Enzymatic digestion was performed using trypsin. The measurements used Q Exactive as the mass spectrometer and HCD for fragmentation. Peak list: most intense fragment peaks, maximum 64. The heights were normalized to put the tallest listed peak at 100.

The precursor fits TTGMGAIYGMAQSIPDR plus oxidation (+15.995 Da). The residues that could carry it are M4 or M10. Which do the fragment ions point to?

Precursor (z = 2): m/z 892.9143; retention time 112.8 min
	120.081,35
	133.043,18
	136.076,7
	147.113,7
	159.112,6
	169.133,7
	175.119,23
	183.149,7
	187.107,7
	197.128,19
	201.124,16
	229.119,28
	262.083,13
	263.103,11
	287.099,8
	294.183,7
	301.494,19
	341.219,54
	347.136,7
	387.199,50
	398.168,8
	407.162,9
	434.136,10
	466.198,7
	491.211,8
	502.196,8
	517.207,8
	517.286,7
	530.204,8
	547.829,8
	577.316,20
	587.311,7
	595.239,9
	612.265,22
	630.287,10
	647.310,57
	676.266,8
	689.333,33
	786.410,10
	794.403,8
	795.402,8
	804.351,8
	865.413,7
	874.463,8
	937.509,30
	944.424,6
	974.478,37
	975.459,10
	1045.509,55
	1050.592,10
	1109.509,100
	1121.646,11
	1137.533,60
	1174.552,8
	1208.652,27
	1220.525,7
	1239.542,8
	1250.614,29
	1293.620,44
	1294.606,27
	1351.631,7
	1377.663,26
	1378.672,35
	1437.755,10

The location is M4: TTGM[+15.9949]GAIYGMAQSIPDR. Judged by y9 at 974.478, y10 at 1137.533 and y13 at 1378.672, the fit is to M4 and not to M10.

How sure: 0.90
Ions assigned:
136.08,imm(Y)
175.12,y1
262.08,int. GM[+15.9949]G
387.20,y3
407.16,b4
517.21,b6-H2O
587.31,y5
630.29,b7-H2O
786.41,y7
974.48,y9
1137.53,y10
1250.61,y11
1378.67,y13